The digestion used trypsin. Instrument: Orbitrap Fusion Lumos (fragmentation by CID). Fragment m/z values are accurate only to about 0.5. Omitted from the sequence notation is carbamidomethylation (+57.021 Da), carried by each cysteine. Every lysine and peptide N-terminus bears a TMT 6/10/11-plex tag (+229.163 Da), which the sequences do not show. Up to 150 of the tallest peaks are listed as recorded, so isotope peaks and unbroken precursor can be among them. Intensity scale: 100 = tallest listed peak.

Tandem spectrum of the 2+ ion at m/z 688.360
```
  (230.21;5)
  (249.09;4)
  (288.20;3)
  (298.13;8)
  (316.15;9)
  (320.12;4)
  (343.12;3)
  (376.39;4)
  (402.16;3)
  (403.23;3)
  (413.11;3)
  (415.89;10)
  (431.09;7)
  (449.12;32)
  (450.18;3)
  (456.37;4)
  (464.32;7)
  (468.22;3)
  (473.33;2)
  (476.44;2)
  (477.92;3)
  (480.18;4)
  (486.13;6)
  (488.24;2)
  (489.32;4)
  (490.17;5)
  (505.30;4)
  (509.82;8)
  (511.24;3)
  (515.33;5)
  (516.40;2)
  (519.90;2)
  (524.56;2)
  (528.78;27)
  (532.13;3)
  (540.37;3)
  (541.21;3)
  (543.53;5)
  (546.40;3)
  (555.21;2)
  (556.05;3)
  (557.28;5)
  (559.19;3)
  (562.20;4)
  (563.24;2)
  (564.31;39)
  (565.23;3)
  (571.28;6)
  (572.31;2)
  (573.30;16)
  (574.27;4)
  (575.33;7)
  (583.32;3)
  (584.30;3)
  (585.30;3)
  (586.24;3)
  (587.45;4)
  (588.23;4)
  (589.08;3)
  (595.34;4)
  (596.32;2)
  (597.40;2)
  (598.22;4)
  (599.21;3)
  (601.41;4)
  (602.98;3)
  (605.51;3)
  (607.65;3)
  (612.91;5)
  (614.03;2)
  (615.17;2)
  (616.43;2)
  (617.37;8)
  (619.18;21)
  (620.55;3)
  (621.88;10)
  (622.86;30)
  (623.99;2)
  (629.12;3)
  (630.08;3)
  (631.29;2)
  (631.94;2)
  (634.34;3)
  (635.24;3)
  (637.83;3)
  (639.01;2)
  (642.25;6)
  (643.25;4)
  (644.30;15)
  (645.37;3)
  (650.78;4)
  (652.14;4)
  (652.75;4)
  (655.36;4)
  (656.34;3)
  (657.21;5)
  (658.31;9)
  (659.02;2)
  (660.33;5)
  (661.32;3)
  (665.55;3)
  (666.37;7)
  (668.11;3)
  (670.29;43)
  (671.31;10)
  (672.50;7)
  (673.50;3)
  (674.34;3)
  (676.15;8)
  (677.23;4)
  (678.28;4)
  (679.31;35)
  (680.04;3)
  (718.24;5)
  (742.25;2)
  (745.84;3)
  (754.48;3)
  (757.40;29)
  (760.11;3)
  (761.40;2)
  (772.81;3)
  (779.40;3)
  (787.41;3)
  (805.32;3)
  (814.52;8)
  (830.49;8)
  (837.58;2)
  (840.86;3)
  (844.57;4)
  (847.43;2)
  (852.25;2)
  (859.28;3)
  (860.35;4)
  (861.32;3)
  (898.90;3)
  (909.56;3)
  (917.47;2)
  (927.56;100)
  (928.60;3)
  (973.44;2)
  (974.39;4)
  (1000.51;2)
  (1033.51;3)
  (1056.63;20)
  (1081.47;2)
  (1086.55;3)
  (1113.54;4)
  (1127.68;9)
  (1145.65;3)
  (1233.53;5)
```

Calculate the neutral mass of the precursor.
1374.705 Da, from (m/z − 1.00728) × 2.

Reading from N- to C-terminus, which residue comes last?
It is aspartate (D).

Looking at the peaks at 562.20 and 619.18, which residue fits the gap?
The interval measures 56.98 and matches glycine (G), residue mass 57.02.

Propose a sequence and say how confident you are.
ILDSVGIEADD
How sure: 99%

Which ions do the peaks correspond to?
y2 249.09
y3 320.12
y4-H2O 431.09
y4 449.12
y4 iso1 450.18
b2 456.37
y5 562.20
b3 571.28
b3 iso1 572.31
y6 619.18
b4 658.31
precursor-H2O++ 679.31
b5 757.40
y8 805.32
b6 814.52
b7-H2O 909.56
b7 927.56
b7 iso1 928.60
y10 1033.51
b8 1056.63
b9 1127.68

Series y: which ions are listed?
y2, y3, y4, y5, y6, y8 and y10.